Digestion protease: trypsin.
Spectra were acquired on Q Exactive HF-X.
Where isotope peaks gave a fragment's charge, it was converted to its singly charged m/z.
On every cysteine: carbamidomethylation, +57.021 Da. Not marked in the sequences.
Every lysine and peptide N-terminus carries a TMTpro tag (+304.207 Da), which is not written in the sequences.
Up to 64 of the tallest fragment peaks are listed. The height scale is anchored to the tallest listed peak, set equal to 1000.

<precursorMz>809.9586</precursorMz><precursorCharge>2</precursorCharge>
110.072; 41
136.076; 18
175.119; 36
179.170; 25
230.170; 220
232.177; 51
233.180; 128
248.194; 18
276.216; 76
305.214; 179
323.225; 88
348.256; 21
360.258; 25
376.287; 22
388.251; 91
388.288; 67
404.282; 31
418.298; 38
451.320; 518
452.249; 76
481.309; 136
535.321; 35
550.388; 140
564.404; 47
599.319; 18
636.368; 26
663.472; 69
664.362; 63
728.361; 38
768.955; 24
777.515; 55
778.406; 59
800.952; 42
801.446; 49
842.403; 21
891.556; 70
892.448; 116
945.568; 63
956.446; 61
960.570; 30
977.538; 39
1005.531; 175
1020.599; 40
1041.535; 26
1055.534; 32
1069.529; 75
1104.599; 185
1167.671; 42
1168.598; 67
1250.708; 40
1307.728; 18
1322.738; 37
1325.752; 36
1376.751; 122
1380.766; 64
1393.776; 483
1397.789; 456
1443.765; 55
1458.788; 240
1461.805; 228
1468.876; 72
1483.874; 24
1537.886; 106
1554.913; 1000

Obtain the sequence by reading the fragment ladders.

The precursor is at m/z 809.9586, its charge is 2+, and its neutral mass is 1617.903 Da.

y series | from C-terminus | start H2O + H+ (19.018):
y1 451.320: +432.302 = K(+304.21)
y2 550.388: +99.068 = V
y3 663.472: +113.084 = L/I
y4 777.515: +114.043 = N
y5 891.556: +114.041 = N
y6 1020.599: +129.043 = E
y7 1167.671: +147.072 = F
Subtracting the last y ion from MH+: 451.24 = M(+15.99) with the terminal +304.21

Reading the b ions from the N-terminus, with a proton (1.007) as the start:
b1 452.249: +451.242 = M(+15.99) with the terminal +304.21
b2 599.319: +147.070 = F
b3 728.361: +129.042 = E
b4 842.403: +114.042 = N
b5 956.446: +114.043 = N
b6 1069.529: +113.083 = L/I
b7 1168.598: +99.069 = V
MH+ minus water minus the last b ion: 432.30 = K(+304.21)

The peptide in the match is M(ox)FENNLVK, at 1617.905 Da by calculation. The steps do not tell L from I, so the letters chosen there are not shown by the ladders.

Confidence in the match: secure
Fragment matches: y1 451.32 | y2 550.39 | y3 663.47 | y4 777.52 | y5 891.56 | y6 1020.60 | y7 1167.67 | b1 452.25 | b2 599.32 | b3 728.36 | b4 842.40 | b5 956.45 | b6 1069.53 | b7 1168.60 | b2-CH4SO 535.32 | b3-CH4SO 664.36 | b4-CH4SO 778.41 | b5-CH4SO 892.45 | b6-CH4SO 1005.53 | b7-CH4SO 1104.60 | a6 1041.54 | precursor-H2O++ 800.95 | precursor-NH3++ 801.45 | cleaved tag 305.21